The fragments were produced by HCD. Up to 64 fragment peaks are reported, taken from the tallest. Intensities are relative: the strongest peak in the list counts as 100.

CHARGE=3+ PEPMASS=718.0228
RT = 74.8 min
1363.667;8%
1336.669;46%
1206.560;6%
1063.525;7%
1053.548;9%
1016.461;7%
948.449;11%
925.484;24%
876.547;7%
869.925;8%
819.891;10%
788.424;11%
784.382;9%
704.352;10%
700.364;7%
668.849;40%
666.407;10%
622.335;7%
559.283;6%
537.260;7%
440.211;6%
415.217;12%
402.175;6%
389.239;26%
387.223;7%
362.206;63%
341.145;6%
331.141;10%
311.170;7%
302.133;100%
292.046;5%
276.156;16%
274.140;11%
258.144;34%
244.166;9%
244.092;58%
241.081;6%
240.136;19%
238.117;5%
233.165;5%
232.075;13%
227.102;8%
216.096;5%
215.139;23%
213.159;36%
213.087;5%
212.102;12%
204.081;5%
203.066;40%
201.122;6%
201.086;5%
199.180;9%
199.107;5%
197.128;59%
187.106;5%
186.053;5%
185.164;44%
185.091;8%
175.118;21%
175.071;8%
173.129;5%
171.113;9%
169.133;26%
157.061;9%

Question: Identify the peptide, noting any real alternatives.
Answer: SDVIVAC[Carbamidomethyl]APWQHWNVLEK
Certainty: almost certain, 99%
Other possibilities: -

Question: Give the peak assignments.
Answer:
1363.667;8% [unknown]
1336.669;46% [y(10)]
1206.560;6% [unknown]
1063.525;7% [unknown]
1053.548;9% [y(8)]
1016.461;7% [unknown]
948.449;11% [unknown]
925.484;24% [y(7)]
876.547;7% [unknown]
869.925;8% [unknown]
819.891;10% [y(13)(2+)]
788.424;11% [y(6)]
784.382;9% [y(12)(2+)]
704.352;10% [y(11)(2+)]
700.364;7% [unknown]
668.849;40% [y(10)(2+)]
666.407;10% [unknown]
622.335;7% [unknown]
559.283;6% [unknown]
537.260;7% [unknown]
440.211;6% [unknown]
415.217;12% [b(4)]
402.175;6% [unknown]
389.239;26% [y(3)]
387.223;7% [a(4)]
362.206;63% [unknown]
341.145;6% [unknown]
331.141;10% [int. VAC[Carbamidomethyl]]
311.170;7% [unknown]
302.133;100% [b(3)]
292.046;5% [unknown]
276.156;16% [y(2)]
274.140;11% [a(3)]
258.144;34% [y(2)-H2O]
244.166;9% [unknown]
244.092;58% [unknown]
241.081;6% [unknown]
240.136;19% [unknown]
238.117;5% [unknown]
233.165;5% [unknown]
232.075;13% [unknown]
227.102;8% [unknown]
216.096;5% [unknown]
215.139;23% [unknown]
213.159;36% [unknown]
213.087;5% [unknown]
212.102;12% [unknown]
204.081;5% [unknown]
203.066;40% [b(2)]
201.122;6% [unknown]
201.086;5% [unknown]
199.180;9% [unknown]
199.107;5% [unknown]
197.128;59% [unknown]
187.106;5% [unknown]
186.053;5% [unknown]
185.164;44% [unknown]
185.091;8% [unknown]
175.118;21% [unknown]
175.071;8% [a(2)]
173.129;5% [unknown]
171.113;9% [unknown]
169.133;26% [unknown]
157.061;9% [unknown]

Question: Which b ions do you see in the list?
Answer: b2, b3 and b4.

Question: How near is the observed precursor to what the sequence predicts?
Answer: That is an error of -4.9 ppm, since the calculated m/z is 718.0263.